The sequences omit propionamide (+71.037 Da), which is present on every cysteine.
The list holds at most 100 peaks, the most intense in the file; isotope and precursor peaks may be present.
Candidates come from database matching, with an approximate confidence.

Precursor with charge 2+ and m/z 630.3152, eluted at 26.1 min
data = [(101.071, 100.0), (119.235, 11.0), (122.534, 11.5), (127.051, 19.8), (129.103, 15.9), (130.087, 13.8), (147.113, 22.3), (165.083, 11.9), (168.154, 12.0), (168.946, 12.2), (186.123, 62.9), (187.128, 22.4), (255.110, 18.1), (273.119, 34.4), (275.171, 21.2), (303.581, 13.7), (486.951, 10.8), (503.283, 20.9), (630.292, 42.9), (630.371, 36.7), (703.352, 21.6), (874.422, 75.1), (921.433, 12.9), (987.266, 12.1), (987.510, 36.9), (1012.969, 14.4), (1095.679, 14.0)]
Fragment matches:
101.07  imm. Q
127.05  b2-H2O
129.10  y1-H2O
130.09  y1-NH3
147.11  y1
255.11  b3-H2O
273.12  b3
275.17  y2
503.28  y4
874.42  y8
987.51  y9
Match: GSQLGNAEDLQK
Confidence: 0.99
Monoisotopic mass: 1258.6153 Da | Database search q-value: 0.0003 | Taxon: Bos taurus | Order not shown by the fragments: G1-Q3, G5-E8, D9-L10

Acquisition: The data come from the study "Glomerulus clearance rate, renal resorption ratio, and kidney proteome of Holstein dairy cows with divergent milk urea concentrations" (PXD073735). The sample originates from Bos taurus. Experimental condition: strain: German Holstein; material: kidney cortex and medulla; medium: total mixed ration, 15% crude protein. Proteolysis: trypsin. The spectra were recorded on Q Exactive HF.